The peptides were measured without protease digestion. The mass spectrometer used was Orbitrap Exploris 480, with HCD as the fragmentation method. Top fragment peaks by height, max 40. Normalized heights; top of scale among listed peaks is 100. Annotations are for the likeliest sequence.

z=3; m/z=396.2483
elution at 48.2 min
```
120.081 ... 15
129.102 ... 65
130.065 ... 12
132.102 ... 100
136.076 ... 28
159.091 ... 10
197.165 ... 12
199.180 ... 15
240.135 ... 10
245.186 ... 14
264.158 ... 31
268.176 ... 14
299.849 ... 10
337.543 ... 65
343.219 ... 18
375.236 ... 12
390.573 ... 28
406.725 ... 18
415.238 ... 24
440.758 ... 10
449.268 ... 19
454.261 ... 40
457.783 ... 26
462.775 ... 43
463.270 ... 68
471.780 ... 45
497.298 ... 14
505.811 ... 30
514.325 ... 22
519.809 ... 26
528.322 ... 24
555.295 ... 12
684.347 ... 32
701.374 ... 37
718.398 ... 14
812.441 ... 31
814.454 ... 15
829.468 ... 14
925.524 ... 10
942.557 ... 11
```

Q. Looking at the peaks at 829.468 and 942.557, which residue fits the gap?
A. The gap comes to 113.089. The residue that fits is leucine or isoleucine (L/I), residue mass 113.084.

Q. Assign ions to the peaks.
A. 132.10 y1 +L, 245.19 y2 +L, 701.37 b5, 829.47 b6 +K, 415.24 b6++, 942.56 b7 +L, 471.78 b7++, 528.32 b8++ +L, 268.18 b2-NH3, 684.35 b5-NH3, 812.44 b6-NH3, 406.73 b6-NH3++, 925.52 b7-NH3, 462.78 b7-H2O++, 463.27 b7-NH3++, 519.81 b8-NH3++, 390.57 parent-NH3+++, 159.09 imm W

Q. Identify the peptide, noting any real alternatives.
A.
- KRTWEKLLL (99%)

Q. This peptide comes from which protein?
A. Small ribosomal subunit protein uS2B (RPSA2, A0A8I5KQE6, Homo sapiens), residues 52 to 60; number of other genes with the same peptide: 1.

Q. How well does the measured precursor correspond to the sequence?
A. The calculated m/z equals 396.2484; accordingly, the error equals -0.3 ppm.

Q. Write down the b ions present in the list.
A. b5, b6, b7 and b8.